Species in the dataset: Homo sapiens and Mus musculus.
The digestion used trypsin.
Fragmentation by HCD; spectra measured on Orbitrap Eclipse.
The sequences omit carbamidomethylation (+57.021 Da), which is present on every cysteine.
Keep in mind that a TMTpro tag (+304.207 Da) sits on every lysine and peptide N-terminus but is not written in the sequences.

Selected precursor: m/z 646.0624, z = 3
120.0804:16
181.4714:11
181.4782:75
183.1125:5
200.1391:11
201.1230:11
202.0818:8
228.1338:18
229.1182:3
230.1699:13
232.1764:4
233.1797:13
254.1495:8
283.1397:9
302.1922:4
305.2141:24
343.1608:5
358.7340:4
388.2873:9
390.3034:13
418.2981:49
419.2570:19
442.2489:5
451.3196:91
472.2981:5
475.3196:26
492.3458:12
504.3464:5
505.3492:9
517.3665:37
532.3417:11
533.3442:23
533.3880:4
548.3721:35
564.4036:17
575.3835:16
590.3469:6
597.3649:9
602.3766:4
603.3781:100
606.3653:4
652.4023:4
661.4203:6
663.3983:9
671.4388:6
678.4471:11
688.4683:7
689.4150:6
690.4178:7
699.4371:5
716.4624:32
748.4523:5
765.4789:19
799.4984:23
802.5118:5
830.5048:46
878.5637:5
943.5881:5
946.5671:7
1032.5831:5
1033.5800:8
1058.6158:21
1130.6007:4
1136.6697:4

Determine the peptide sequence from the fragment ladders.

The precursor's neutral mass is 1935.165 Da, given m/z 646.0624 and charge 3+.

y series, reading in from the C-terminus, initial value water plus a proton (19.018):
y1 451.3196: +432.3018 = K(+304.21)
y2 564.4036: +113.0840 = L/I
y3 678.4471: +114.0435 = N
y4 765.4789: +87.0318 = S
y5 878.5637: +113.0848 = L/I
What is left from the last y ion to MH+: 1057.61 = a gap of unknown composition

b ladder, read from the N-terminal end, beginning with a proton (1.007):
b1 418.2981: +417.2908 = L/I with the terminal +304.21
b2 475.3196: +57.0215 = G
b3 603.3781: +128.0585 = Q
b4 716.4624: +113.0843 = L/I
b5 830.5048: +114.0424 = N
b6 943.5881: +113.0833 = L/I
b7 1058.6158: +115.0277 = D

The matched peptide is LGQLNIDISNIK, calculated mass 1935.165 Da. These steps cannot tell L from I.

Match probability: 99%
Identified fragments: 183.11 int(IS-H2O); 200.14 int(LN-CO); 201.12 int(IS); 202.08 int(SN); 228.13 int(LN); 229.12 int(ID); 305.21 whole tag; 343.16 int(NID); 390.30 a1; 418.30 b1; 451.32 y1; 475.32 b2; 564.40 y2; 575.38 a3; 603.38 b3; 661.42 y3-NH3; 678.45 y3; 688.47 a4; 699.44 b4-NH3; 716.46 b4; 748.45 y4-NH3; 765.48 y4; 802.51 a5; 830.50 b5; 878.56 y5; 943.59 b6; 1058.62 b7